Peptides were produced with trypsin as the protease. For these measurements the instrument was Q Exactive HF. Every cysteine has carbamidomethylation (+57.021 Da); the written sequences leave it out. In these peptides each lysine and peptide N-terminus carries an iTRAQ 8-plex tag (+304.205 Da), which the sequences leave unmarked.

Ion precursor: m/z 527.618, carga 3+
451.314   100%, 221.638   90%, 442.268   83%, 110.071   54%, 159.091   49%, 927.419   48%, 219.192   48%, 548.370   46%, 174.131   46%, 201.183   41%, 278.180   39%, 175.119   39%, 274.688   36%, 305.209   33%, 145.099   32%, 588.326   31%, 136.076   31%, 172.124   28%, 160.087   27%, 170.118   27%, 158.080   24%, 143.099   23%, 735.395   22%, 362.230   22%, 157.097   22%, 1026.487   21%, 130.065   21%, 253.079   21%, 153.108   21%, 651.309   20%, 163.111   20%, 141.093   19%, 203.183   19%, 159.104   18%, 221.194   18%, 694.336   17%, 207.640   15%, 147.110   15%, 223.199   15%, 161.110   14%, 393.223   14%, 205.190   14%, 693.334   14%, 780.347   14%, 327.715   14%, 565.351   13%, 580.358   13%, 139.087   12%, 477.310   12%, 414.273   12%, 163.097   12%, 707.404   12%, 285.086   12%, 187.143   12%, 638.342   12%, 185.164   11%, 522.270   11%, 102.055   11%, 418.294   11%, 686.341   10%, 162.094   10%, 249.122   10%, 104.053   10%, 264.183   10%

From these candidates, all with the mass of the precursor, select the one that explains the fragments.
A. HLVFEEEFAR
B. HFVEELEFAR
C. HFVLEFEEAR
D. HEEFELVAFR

Option A. How many b and y ions match? 11 for A, 5 for B, 5 for C and 4 for D.

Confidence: 99%
Assigned peaks: 221.638 b1 2+, 442.268 b1, 110.071 immonium H, 927.419 y7, 278.180 b2 2+, 175.119 y1, 1026.487 y8, 651.309 y5, 393.223 y3, 780.347 y6, 327.715 b3 2+, 414.273 a1, 522.270 y4, 102.055 immonium E